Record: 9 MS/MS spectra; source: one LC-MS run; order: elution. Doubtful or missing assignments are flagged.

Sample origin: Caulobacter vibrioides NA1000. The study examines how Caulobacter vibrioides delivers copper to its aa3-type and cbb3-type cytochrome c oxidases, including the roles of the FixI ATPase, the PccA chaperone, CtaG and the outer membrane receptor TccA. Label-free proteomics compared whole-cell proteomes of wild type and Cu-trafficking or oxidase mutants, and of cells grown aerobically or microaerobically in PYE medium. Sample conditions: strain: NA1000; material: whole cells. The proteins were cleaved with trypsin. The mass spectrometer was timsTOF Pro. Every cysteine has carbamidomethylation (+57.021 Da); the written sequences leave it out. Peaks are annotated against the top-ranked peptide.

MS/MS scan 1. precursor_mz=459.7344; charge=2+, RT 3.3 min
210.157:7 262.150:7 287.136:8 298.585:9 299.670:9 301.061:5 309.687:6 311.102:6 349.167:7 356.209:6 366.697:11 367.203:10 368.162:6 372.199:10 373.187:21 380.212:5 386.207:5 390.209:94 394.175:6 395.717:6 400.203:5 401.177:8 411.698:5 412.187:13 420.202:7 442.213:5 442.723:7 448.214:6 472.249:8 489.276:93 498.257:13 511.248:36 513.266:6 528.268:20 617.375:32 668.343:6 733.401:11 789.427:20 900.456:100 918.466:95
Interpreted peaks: y(2) +SR 262.150; y(3) +Q 390.209; y(4) +V 489.276; y(5) +K 617.375; y(6) 2+ +D 366.697; y(7) +G 789.427; y(3)-H2O 372.199; y(3)-NH3 373.187; y(4)-NH3 472.249; y(7)-H2O 2+ 386.207; b(4)-H2O 412.187; b(5)-H2O 511.248; p 918.466
Candidates, best first:
1. EGDKVQSR: very strong, 99%
Modifications: none | Molecular formula: C36H63N13O15 | Matched intensity: 60% | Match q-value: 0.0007 | From protein: Large ribosomal subunit assembly factor BipA (bipA, A0A0H3C6J8) | Location: 328-335

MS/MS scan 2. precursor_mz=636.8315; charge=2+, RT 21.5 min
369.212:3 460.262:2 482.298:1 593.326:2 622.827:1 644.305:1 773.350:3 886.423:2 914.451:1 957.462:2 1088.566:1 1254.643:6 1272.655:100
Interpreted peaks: y(3) +ERR 460.262; y(9) 1088.566; b(4) 369.212; b(5) +I 482.298; y(5)-H2O 644.305; y(6)-H2O 773.350; y(8)-H2O 957.462; p 1272.655
Candidates, best first:
1. SPLAIESDERR: strong, 90%
Modifications: none | Molecular formula: C52H89N17O20 | Matched intensity: 90% | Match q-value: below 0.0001 | From protein: Ribonuclease R (rnr, A0A0H3CAS2) | Location: 430-440

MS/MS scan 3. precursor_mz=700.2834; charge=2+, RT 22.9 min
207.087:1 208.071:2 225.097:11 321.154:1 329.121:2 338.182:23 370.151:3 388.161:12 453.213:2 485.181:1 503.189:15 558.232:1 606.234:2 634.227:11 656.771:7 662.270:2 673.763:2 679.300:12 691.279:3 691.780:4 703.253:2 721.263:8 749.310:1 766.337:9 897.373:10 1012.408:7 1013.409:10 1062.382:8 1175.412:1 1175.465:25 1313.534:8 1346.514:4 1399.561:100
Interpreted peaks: y(2) +YR 338.182; y(3) +D 453.213; y(5) +PE 679.300; y(6) +S 766.337; y(7) +M 897.373; y(8) +D 1012.408; y(9) +Y 1175.465; y(10) 2+ +H 656.771; b(2) +SH 225.097; b(3) +Y 388.161; b(4) +D 503.189; b(5) +M 634.227; b(6) +S 721.263; b(9) +PED 1062.382; y(2)-NH3 321.154; y(5)-NH3 662.270; y(6)-NH3 749.310; b(2)-H2O 207.087; b(3)-H2O 370.151; b(4)-H2O 485.181; b(6)-H2O 703.253; a(5) 606.234; p-H2O 2+ 691.279; p-NH3 2+ 691.780; p 1399.561
Candidates, best first:
1. SHYDMSPEDYR: very strong, 99%
Modifications: none | Molecular formula: C59H82N16O22S | Matched intensity: 90% | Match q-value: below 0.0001 | From protein: ROS/MUCR transcriptional regulator (CCNA_01418, A0A0H3C7B0) | Location: 101-111

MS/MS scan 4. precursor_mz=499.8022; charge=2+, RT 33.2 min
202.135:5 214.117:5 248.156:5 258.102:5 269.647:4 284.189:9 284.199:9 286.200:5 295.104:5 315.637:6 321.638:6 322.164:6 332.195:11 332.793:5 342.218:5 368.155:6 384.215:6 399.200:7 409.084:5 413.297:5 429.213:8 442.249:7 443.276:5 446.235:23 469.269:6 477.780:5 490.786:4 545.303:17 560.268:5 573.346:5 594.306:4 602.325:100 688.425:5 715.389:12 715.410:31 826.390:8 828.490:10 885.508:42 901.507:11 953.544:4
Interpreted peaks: y(4) 332.195; y(5) +N 446.235; y(6) +V 545.303; y(7) +G 602.325; y(8) +L 715.410; y(9) +L 828.490; y(10) +G 885.508; b(3) +IGL 284.199; y(5)-NH3 429.213; internal-VN 214.117
Candidates, best first:
1. IGLLGVNGAGK: very strong, 99%
Modifications: none | Molecular formula: C44H79N13O13 | Matched intensity: 59% | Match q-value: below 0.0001 | From protein: ABC transporter ATP-binding protein (CCNA_01769, A0A0H3C913) | Location: 339-349

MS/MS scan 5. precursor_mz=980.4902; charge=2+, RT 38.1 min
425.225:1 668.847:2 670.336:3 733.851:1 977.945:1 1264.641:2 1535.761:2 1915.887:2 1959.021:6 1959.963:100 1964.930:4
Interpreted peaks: y(3) +MFK 425.225; b(6) 670.336; b(12) 1264.641; b(15) +AEA 1535.761; p 1959.963
Candidates, best first:
1. VMRPGEPPTVEAAEAMFK: weak, 60%

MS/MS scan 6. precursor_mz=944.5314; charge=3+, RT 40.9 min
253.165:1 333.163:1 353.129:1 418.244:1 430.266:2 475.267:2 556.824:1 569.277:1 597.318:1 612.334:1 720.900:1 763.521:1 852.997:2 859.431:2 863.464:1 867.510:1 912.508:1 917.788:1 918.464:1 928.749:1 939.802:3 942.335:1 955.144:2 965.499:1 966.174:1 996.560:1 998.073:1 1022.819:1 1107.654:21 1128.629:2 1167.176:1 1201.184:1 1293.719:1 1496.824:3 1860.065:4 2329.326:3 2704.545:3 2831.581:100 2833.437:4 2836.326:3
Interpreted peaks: y(4) 430.266; y(10) 1107.654; y(17) 1860.065; y(21) 2329.326; b(9) 859.431; b(15) 1496.824; p 2831.581
Candidates, best first:
1. AGGVFAEQVIRPTGLIDPPVEVRPVSK: strong, 90%
Modifications: none | Molecular formula: C128H211N35O37 | Matched intensity: 73% | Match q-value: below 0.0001 | From protein: UvrABC system protein B (uvrB, A0A0H3CCA9) | Location: 446-472

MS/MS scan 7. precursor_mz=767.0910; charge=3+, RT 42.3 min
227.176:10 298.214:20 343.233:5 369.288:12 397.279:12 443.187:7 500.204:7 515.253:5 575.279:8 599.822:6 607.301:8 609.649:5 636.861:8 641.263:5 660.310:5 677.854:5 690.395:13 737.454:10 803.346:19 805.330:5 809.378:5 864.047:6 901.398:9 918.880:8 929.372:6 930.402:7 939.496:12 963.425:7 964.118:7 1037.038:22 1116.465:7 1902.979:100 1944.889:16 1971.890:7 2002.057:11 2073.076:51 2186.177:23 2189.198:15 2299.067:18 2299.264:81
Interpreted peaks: y(10) 2+ 607.301; y(16) 1902.979; y(17) +V 2002.057; y(18) +A 2073.076; y(18) 2+ 1037.038; y(19) +L 2186.177; b(2) +IL 227.176; b(3) +A 298.214; b(4) +V 397.279; a(4) 369.288; p 2299.264; internal-PVDKLH 690.395
Candidates, best first:
1. ILAVPVDKLHPFYTGVTSWR: strong, 90%
Modifications: none | Molecular formula: C110H167N27O27 | Matched intensity: 61% | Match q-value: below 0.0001 | From protein: Inorganic pyrophosphatase (ppa, Q9AC20) | Location: 106-125

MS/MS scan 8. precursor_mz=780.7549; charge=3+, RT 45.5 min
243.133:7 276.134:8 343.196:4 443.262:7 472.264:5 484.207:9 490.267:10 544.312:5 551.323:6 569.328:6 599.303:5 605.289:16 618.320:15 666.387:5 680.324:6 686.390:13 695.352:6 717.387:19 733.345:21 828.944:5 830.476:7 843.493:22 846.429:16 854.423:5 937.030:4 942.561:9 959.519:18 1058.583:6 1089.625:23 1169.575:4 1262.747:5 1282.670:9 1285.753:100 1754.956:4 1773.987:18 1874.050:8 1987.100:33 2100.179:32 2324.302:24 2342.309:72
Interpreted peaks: y(5) 605.289; y(6) +Q 733.345; y(7) +I 846.429; y(8) +I 959.519; y(9) +V 1058.583; b(5) 490.267; b(7) +PV 686.390; b(12) 1169.575; b(13) +L 1282.670; b(5)-H2O 472.264
Candidates, best first:
1. IFTGAPVPAEADLVIIQEEATR: strong, 90%
Modifications: none | Molecular formula: C105H170N26O34 | Matched intensity: 20% | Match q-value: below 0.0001 | From protein: Molybdopterin molybdenumtransferase (CCNA_03315, A0A0H3CCZ0) | Location: 101-122
Further peaks fit a co-eluting peptide: ELLNVVDRPILSYIVEEGRK, 3+, precursor 781.44. Ions: b(2) 243.133; b(5) 569.328; y(5) 618.320; y(6) 717.387; y(7) 830.476; b(11) 1262.747; y(15) 1773.987; y(17) 1987.100; y(18) 2100.179

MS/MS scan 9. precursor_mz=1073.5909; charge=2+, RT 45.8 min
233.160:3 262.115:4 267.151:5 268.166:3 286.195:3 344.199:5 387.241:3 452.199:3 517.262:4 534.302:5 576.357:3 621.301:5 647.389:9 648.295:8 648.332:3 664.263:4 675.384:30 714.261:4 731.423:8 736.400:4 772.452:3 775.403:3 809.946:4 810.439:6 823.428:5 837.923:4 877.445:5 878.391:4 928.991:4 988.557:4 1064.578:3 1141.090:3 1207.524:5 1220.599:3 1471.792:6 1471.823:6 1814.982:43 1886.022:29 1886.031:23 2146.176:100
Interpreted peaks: y(7) 731.423; y(10) +SAV 988.557; y(15) 1471.792; y(15) 2+ 736.400; y(16) 2+ +F 809.946; y(18) +PV 1814.982; y(19) +A 1886.031; b(6) 675.384; b(7) +P 772.452; a(6) 647.389; p-H2O 2+ 1064.578; p 2146.176; internal-APV 268.166
Candidates, best first:
1. FLAPVFPGDTLSAVSDVIGLK: strong, 90%
Modifications: none | Molecular formula: C101H160N22O29 | Matched intensity: 63% | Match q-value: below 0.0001 | From protein: Dehydrogenase with MaoC-like domain/dehydrogenase with MaoC-like domain (CCNA_03771, A0A0H3CE00) | Location: 94-114